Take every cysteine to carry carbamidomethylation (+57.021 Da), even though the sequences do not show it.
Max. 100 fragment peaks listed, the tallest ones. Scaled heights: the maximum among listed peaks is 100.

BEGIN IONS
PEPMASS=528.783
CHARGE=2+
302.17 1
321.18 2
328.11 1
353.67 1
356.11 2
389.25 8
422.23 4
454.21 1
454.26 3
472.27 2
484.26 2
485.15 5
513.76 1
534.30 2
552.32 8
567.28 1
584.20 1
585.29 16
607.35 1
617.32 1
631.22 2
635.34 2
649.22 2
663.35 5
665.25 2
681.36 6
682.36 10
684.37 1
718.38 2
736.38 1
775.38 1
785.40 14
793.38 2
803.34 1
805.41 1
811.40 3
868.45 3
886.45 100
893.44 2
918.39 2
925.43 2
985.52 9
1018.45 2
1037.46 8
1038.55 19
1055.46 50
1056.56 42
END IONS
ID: AVTK[Lactyl]YTSSK
Assignment confidence: moderate, 75%
Runners-up: something else - very weak, 25%
Fragment assignments: [(302.17, "int TK[Lactyl]"), (321.18, "y3+"), (422.23, "y4+"), (454.26, "b4-H2O+"), (472.27, "b4+"), (484.26, "y8-H2O++"), (567.28, "y5-H2O+"), (585.29, "y5+"), (607.35, "a5+"), (635.34, "b5+"), (718.38, "b6-H2O+"), (736.38, "b6+"), (785.40, "y6+"), (805.41, "b7-H2O+"), (868.45, "y7-H2O+"), (886.45, "y7+"), (985.52, "y8+"), (1056.56, "parent+")]

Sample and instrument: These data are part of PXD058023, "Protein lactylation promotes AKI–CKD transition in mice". Organism of origin: Mus musculus. Proteolysis was carried out with trypsin. Instrument: timsTOF Pro. Multiply charged fragments may be listed at their singly charged m/z, since the data were charge-deconvoluted.